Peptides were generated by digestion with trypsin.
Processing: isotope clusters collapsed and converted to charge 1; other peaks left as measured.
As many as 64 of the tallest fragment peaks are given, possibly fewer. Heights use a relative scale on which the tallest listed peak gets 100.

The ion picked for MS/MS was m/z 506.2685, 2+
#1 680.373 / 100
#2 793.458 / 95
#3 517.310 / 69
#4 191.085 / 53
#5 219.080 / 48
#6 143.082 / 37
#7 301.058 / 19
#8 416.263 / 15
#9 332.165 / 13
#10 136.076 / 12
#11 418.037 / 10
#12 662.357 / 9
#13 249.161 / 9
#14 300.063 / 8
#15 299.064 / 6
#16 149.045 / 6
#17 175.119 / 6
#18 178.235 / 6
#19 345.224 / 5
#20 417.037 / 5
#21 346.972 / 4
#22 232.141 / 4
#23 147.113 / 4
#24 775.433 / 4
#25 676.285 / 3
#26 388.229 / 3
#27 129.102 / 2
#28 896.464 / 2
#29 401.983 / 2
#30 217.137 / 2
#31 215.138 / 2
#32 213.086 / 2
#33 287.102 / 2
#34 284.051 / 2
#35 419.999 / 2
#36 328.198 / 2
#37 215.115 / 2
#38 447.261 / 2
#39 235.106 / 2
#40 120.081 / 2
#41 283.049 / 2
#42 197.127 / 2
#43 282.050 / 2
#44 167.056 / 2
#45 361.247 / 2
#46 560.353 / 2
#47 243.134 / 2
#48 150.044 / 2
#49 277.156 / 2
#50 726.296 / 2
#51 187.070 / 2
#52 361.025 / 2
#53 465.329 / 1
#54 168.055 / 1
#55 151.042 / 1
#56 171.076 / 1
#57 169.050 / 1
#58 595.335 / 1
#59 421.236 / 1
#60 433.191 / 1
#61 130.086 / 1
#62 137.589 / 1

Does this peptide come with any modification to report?
No, none to report.

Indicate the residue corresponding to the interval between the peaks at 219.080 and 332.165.
With a residue mass of 113.084, leucine or isoleucine (L/I) matches the gap of 113.085.

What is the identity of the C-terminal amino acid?
Arginine, i.e. R.

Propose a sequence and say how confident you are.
{"SMLYTALGR": "99%"}

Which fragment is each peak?
175.119 y1, 232.141 y2, 345.224 y3, 416.263 y4, 517.310 y5, 680.373 y6, 793.458 y7, 219.080 b2, 332.165 b3, 215.115 y2-17, 328.198 y3-17, 662.357 y6-18, 388.229 y7-18^2+, 191.085 a2, 249.161 LY-28 internal, 277.156 LY internal, 136.076 Imm-Y

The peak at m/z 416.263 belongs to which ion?
m/z 416.263 is y4: the last 4 residues (ALGR), charge 1+.

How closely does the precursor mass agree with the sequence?
The m/z calculates to 506.2682, so the error is +0.5 ppm.